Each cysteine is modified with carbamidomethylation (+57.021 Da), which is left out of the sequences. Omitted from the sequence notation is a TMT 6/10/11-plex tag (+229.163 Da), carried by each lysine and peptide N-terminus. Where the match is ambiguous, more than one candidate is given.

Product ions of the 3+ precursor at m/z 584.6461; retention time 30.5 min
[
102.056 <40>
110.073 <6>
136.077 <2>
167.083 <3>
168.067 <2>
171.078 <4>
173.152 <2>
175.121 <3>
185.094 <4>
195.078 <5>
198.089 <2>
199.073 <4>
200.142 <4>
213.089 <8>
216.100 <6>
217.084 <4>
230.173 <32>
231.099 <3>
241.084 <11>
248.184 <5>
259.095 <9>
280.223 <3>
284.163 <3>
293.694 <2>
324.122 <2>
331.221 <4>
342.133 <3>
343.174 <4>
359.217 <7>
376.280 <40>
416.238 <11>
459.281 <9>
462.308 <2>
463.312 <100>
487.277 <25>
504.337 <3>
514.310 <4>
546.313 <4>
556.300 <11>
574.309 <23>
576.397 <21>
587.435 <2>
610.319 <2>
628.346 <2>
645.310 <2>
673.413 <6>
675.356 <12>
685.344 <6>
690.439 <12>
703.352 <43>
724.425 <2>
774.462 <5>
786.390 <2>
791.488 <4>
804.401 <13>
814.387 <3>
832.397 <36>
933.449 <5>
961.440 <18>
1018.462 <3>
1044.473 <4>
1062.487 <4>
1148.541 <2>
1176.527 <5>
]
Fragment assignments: [(376.280, "y1"), (463.312, "y2"), (576.397, "y3"), (690.439, "y4"), (791.488, "y5"), (359.217, "b1"), (416.238, "b2"), (487.277, "b3"), (574.309, "b4"), (703.352, "b5"), (832.397, "b6"), (961.440, "b7"), (1062.487, "b8"), (1176.527, "b9"), (673.413, "y4-NH3"), (774.462, "y5-NH3"), (556.300, "b4-H2O"), (685.344, "b5-H2O"), (814.387, "b6-H2O"), (1044.473, "b8-H2O"), (331.221, "a1"), (459.281, "a3"), (546.313, "a4"), (675.356, "a5"), (804.401, "a6"), (933.449, "a7"), (1148.541, "a9"), (198.089, "int(TN-H2O)"), (199.073, "int(SE-H2O)"), (213.089, "int(ET-H2O)"), (216.100, "int(TN)"), (217.084, "int(SE)"), (231.099, "int(ET)"), (241.084, "int(EE-H2O)"), (259.095, "int(EE)"), (102.056, "Imm-E"), (230.173, "cleaved tag")]
Interpretation: EGASEEETNLSK - 0.99
Mods: only the fixed ones
Chemical formula: C67[13C]8H124N16[15N]2O29
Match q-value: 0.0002
Protein: Carboxylesterase 1C (Ces1c, P23953)
Residues: 470-481

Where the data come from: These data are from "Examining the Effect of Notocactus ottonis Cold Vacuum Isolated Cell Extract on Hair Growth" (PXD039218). The enzyme used for digestion was trypsin. Setup: Q Exactive, HCD.